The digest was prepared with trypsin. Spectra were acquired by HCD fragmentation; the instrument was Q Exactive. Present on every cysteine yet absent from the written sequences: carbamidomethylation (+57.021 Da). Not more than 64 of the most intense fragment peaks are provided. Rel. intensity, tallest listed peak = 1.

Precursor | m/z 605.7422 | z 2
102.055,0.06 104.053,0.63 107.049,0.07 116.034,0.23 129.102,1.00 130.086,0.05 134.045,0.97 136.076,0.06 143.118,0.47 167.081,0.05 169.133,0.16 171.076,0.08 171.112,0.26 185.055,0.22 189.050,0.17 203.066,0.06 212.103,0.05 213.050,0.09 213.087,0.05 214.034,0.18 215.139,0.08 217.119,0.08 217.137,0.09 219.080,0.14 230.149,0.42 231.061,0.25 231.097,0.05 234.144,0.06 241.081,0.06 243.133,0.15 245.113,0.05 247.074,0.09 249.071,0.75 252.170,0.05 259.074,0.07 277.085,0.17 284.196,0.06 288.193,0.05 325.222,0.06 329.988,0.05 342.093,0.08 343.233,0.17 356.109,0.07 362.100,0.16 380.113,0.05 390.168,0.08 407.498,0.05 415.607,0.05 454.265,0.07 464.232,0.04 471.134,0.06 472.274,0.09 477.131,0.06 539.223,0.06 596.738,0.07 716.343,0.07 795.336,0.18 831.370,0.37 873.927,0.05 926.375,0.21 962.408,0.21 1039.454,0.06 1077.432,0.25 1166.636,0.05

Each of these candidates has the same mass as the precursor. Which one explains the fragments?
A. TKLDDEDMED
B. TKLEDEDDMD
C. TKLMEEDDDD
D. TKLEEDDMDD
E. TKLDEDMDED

Option D. Ion types: b and y; matched: 5 for A, 9 for B, 7 for C, 11 for D and 5 for E.

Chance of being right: 99%
Peak labels: y1 at 134.045; y2 at 249.071; immonium M at 104.053; b2 at 230.149; b7 at 831.370; y2-H2O at 231.061; b9 at 1077.432; y1-H2O at 116.034; b8 at 962.408; b3 at 343.233; y3-H2O at 362.100; LE internal at 243.133; DM-CO internal at 219.080; b4 at 472.274; DM internal at 247.074; LE-CO internal at 215.139; precursor-H2O 2+ at 596.738; b4-H2O at 454.265; b6 at 716.343; y4-H2O at 477.131; b3-H2O at 325.222; b9 2+ at 539.223; immonium E at 102.055; y3 at 380.113